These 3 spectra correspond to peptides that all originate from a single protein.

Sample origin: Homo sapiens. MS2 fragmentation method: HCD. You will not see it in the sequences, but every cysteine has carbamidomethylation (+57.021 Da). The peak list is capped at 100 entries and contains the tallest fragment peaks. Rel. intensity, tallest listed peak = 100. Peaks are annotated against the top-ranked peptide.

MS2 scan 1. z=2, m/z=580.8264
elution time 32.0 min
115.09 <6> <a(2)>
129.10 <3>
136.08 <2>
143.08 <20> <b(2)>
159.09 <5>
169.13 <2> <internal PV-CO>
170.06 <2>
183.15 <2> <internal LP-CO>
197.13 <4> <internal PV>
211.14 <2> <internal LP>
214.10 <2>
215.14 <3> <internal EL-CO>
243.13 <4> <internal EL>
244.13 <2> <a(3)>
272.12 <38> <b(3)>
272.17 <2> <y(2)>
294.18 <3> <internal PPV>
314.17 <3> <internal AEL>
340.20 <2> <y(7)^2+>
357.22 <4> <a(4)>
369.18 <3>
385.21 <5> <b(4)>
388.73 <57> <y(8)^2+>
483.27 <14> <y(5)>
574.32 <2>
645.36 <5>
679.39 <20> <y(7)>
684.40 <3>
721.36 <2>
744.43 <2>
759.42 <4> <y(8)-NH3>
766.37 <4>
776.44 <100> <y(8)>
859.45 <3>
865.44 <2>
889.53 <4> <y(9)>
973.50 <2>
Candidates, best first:
1. AAELPPVPGGPR - 0.99

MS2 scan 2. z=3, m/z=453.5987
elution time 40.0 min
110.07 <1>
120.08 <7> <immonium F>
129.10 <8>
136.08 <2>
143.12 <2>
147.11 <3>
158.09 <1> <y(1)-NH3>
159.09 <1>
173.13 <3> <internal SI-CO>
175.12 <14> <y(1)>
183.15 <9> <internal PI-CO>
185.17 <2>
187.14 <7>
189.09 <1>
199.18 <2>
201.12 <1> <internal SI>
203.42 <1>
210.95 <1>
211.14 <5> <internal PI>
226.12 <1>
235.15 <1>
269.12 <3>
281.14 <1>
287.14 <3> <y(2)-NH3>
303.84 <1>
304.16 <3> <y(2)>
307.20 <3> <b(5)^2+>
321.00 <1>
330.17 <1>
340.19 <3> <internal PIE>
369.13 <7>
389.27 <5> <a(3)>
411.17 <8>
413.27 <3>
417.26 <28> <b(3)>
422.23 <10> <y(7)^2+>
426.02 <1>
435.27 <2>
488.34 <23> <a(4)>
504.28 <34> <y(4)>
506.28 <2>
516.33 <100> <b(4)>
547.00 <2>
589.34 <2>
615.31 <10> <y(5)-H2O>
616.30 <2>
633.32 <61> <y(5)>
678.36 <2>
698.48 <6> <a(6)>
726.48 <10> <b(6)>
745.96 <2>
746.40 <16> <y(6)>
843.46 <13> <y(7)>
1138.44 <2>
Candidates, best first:
1. RFLVPIESIER - 0.99

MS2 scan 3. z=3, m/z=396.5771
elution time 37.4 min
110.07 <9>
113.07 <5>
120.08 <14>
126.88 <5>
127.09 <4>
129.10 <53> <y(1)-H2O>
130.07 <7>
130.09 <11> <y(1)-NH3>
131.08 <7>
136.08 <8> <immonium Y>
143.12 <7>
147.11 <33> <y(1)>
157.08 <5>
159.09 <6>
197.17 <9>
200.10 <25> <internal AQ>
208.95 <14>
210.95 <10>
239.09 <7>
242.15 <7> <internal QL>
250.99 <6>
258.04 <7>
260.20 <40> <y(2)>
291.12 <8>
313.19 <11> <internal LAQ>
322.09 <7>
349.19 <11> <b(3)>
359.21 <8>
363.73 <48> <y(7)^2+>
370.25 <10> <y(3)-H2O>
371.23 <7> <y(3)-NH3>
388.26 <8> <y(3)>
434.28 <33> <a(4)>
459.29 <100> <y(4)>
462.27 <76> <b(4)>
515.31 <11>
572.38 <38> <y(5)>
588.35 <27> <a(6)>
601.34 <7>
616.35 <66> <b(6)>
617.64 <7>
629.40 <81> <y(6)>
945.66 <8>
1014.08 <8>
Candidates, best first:
1. KYGLPGLAQLK - 0.99

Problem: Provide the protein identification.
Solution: Endonuclease G, mitochondrial (ENDOG, Q14249).

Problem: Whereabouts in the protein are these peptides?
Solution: AAELPPVPGGPR (48-59), KYGLPGLAQLK (66-76), RFLVPIESIER (262-272).

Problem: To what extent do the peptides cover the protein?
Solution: 34/297 residues (11%).